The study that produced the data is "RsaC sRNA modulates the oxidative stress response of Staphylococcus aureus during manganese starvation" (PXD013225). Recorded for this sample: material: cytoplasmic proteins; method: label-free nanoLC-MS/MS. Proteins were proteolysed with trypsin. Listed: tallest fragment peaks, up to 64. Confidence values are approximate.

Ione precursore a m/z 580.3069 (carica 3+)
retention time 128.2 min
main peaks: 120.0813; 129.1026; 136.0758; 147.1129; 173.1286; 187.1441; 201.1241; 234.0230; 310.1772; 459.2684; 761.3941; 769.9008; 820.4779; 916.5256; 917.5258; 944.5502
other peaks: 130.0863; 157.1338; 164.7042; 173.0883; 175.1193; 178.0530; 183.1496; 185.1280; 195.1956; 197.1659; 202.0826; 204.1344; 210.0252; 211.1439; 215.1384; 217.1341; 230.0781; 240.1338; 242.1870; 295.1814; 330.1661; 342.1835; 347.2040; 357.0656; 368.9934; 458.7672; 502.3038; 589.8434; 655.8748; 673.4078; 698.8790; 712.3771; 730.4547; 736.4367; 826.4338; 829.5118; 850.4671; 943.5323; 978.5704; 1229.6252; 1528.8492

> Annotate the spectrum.
- y1 +K, 147.1129
- y2 +Y, 310.1772
- y7, 850.4671
- y8 +K, 978.5704
- y10^2 +SL, 589.8434
- y12^2 +NM, 712.3771
- y13^2 +D, 769.9008
- y14^2 +L, 826.4338
- b2 +SL, 201.1241
- y1-18, 129.1026
- y1-17, 130.0863
- y13-17^2, 761.3941
- a2, 173.1286
- imm. Y, 136.0758

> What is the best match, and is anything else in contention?
SLDNMSLKNAELLYK
Confidence: 0.99